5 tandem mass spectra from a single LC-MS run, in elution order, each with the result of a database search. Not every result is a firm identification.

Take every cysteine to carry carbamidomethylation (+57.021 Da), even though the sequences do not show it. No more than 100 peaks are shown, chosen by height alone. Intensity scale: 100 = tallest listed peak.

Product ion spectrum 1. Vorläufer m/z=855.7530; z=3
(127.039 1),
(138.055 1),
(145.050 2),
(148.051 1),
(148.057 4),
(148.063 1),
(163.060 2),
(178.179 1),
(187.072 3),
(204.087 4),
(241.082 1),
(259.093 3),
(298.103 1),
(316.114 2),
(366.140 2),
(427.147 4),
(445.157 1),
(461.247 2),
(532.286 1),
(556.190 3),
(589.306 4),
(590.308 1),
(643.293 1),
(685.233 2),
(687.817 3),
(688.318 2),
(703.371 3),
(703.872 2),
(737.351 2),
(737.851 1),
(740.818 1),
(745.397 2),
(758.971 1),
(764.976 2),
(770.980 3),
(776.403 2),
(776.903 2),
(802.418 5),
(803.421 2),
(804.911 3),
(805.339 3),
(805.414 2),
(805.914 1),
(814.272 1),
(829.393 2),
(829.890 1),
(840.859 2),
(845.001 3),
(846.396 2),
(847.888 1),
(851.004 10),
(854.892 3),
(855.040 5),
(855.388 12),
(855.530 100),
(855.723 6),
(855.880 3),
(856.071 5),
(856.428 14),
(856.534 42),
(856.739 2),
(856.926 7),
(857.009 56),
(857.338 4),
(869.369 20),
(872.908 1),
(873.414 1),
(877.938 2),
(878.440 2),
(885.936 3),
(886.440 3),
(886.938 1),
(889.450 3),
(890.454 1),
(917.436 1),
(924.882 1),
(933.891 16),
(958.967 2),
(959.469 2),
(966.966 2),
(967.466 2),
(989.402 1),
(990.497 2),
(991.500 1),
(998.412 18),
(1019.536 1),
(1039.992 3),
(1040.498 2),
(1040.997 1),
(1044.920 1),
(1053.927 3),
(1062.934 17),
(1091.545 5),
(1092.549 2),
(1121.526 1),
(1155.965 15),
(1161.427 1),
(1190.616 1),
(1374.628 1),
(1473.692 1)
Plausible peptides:
1. STAGTGASAAAAGGGGSAAVTTSGGVGAGAGTR selected as M+1 (confidence 90%)
Residues whose order the peaks leave open: S1-A11, G13-A19, G25-V26, G29-R33
Peak labels:
y5 461.247
y6 532.286
y7 589.306
y7 13C 590.308
y9 745.397
y10 802.418
y10 13C 803.421
b11 846.396
y11 889.450
y11 13C 890.454
b12 917.436
y12 990.497
y12 13C 991.500
y13 1091.545
y13 13C 1092.549
y14 1190.616
b19 1374.628
b20 1473.692

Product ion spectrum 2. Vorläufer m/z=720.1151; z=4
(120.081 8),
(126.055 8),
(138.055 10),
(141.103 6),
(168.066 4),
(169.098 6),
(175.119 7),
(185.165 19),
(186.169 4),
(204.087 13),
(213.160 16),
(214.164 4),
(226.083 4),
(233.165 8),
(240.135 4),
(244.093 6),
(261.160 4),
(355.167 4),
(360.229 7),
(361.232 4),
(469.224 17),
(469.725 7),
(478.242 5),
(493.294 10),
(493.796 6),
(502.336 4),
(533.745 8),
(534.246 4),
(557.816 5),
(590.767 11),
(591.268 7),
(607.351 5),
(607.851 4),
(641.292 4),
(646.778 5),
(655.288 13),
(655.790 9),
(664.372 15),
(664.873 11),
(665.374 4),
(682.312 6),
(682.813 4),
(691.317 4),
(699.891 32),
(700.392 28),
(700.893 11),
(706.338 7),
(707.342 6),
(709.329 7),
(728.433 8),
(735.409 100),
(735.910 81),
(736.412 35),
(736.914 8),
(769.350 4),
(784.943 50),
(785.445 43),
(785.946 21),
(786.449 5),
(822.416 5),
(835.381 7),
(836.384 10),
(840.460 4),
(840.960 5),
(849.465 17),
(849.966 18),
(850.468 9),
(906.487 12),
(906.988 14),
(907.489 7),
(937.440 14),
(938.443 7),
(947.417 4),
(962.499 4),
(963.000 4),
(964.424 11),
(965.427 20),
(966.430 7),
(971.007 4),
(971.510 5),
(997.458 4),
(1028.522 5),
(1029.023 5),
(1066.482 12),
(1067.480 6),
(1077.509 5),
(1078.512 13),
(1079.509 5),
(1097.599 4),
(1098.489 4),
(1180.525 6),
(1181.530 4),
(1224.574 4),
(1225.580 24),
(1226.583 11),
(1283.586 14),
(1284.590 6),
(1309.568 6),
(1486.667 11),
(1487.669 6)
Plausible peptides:
1. TPASQPFVLPM(ox)GVISRNEDYPRACR (confidence 60%)
2. something unlisted (confidence 40%)
Peak labels:
immonium F 120.081
y1 175.119
y7(2+) 469.224
y7(2+) 13C 469.725
y8(2+) 533.745
y8(2+) 13C 534.246
y9(2+) 590.767
y9(2+) 13C 591.268
y6 822.416
b16-H2O(2+) 840.460
b16-H2O(2+) 13C 840.960
b16(2+) 849.465
b16(2+) 13C 849.966
b16(2+) 13C2 850.468
b17(2+) 906.487
b17(2+) 13C 906.988
b17(2+) 13C2 907.489
y7 937.440
y7 13C 938.443
b18-NH3(2+) 962.499
b18-NH3(2+) 13C 963.000
b18(2+) 971.007
b18(2+) 13C 971.510
b19(2+) 1028.522
b19(2+) 13C 1029.023
y8 1066.482
y8 13C 1067.480
y9 1180.525
y9 13C 1181.530
Likely interfering peptide: IVFLEESSQQEK, 2+, precursor 718.87. Ions: b2 213.160, b3 360.229, y6 706.338, y8 964.424, y9 1077.509

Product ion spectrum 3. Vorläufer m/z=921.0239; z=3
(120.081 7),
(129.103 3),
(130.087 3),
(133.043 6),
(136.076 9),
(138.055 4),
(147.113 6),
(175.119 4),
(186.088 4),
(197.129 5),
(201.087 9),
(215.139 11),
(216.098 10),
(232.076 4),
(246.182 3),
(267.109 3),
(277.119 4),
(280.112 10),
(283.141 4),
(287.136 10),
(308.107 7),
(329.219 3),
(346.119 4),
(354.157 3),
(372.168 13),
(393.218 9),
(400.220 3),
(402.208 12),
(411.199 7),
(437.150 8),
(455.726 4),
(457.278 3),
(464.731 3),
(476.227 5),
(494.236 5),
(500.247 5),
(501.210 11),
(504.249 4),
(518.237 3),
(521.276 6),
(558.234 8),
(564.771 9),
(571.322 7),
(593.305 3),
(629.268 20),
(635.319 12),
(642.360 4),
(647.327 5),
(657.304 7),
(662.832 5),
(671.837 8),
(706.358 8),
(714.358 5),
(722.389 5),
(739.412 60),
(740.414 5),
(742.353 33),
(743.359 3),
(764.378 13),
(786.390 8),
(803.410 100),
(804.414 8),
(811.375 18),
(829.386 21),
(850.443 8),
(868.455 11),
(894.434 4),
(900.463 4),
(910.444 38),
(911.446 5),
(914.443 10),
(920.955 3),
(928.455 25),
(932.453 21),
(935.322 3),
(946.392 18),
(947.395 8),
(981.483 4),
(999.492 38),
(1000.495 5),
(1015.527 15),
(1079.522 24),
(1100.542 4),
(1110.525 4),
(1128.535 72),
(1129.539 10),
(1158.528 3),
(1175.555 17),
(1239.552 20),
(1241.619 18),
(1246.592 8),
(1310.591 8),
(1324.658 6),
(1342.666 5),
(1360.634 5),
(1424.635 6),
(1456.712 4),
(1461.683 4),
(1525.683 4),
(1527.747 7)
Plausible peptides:
1. (ac)-M(ox)DHYDSQQTNDYMQPEEDWDR (confidence 80%)
2. (ac)-MDHYDSQQTNDYM(ox)QPEEDWDR (confidence 10%)
Peak labels (first sequence):
immonium Y 136.076
y1 175.119
y3 476.227
b7 935.322
y7 946.392
y7 13C 947.395

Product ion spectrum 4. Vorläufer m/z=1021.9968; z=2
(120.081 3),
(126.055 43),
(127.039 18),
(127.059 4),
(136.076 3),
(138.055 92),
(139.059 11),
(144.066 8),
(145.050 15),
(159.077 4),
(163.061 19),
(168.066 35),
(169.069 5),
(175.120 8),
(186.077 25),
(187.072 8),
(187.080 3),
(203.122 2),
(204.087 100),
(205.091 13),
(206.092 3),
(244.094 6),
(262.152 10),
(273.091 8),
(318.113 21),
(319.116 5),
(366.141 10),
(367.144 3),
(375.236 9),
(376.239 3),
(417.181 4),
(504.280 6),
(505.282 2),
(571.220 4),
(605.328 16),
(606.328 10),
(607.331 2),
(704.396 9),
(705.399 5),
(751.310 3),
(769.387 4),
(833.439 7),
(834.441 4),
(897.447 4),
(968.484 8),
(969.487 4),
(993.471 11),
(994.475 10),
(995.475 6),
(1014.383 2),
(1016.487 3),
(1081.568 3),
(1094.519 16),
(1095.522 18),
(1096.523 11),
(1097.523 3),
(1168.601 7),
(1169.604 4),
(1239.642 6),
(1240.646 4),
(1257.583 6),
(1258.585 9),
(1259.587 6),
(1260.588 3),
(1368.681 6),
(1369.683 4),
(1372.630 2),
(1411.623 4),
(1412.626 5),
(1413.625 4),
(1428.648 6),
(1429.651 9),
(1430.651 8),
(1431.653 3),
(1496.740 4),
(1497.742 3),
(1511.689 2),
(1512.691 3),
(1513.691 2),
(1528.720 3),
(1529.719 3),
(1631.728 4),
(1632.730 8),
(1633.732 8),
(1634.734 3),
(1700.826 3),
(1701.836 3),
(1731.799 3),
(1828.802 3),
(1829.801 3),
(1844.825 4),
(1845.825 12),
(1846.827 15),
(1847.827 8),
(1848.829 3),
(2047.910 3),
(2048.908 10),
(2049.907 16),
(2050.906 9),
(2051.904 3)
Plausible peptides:
1. GDAVGFQEASLAQYSATTAR (confidence 90%)
Residues whose order the peaks leave open: G1-A3, G5-F6, Y14-A19
Peak labels:
immonium F 120.081
immonium Y 136.076
y1 175.120
b3 244.094
y7 769.387
y8 897.447
y9 968.484
y9 13C 969.487
y10 1081.568
y11 1168.601
y11 13C 1169.604
y12 1239.642
y12 13C 1240.646
b13-NH3 1257.583
b13-NH3 13C 1258.585
b13-NH3 13C2 1259.587
b13-NH3 13C3 1260.588
y13 1368.681
y13 13C 1369.683
y14 1496.740
y14 13C 1497.742
y16 1700.826
y16 13C 1701.836

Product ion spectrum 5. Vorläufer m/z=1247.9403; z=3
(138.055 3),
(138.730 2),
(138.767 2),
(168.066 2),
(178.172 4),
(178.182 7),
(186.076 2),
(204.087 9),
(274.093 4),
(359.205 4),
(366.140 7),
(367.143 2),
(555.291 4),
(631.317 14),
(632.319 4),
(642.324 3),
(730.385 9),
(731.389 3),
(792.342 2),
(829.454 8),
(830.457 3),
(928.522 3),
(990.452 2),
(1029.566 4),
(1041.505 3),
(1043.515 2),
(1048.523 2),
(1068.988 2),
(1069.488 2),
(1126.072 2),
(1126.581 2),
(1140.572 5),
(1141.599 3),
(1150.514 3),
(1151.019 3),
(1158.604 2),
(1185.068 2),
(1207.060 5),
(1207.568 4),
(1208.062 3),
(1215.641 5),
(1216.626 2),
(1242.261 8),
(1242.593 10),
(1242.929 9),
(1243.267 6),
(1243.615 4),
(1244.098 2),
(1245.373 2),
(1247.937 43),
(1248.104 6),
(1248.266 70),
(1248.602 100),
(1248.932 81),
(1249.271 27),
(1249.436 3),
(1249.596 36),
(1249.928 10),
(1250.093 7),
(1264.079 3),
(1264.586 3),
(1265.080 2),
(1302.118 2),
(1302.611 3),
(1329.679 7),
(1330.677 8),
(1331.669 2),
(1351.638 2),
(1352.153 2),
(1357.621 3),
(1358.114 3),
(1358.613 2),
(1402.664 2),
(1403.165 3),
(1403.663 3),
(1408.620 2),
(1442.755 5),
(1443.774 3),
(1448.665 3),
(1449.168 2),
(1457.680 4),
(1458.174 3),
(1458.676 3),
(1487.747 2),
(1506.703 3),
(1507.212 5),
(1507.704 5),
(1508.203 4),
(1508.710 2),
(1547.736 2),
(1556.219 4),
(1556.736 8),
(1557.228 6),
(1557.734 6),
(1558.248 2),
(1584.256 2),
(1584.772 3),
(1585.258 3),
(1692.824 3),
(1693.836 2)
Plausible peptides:
1. LGKPEDCAGIVSFLCSEDASYINGETVVVGGGTPSR (confidence 99%)
Residues whose order the peaks leave open: L1-I10, S12-L14, C15-S20, G30-T33, P34-R36
Peak labels:
y3 359.205
y7 631.317
y7 13C 632.319
y8 730.385
y8 13C 731.389
y9 829.454
y9 13C 830.457
y10 928.522
y11 1029.566
b10 1041.505
b20(2+) 1068.988
b20(2+) 13C 1069.488
b11 1140.572
b21(2+) 1150.514
b21(2+) 13C 1151.019
y12 1158.604
b22(2+) 1207.060
b22(2+) 13C 1207.568
b22(2+) 13C2 1208.062
y13 1215.641
precursor-NH3(3+) 1242.261
precursor-NH3(3+) 13C 1242.593
precursor-NH3(3+) 13C2 1242.929
precursor-NH3(3+) 13C3 1243.267
precursor(3+) 1247.937
precursor(3+) 13C 1248.266
precursor(3+) 13C2 1248.602
precursor(3+) 13C3 1248.932
b23(2+) 1264.079
b23(2+) 13C 1264.586
b23(2+) 13C2 1265.080
y14 1329.679
y14 13C 1330.677
y15 1442.755
b27-NH3(2+) 1448.665
b27-NH3(2+) 13C 1449.168
b14 1487.747
b28(2+) 1506.703
b28(2+) 13C 1507.212
b28(2+) 13C2 1507.704
b28(2+) 13C3 1508.203
b29-NH3(2+) 1547.736

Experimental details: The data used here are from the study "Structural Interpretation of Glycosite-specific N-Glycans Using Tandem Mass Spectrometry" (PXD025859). The sample: organism: Mus musculus; material: brain; treatment: hexosaminidase. Cleavage enzyme: trypsin. Data were collected with HCD fragmentation on Orbitrap Fusion Lumos.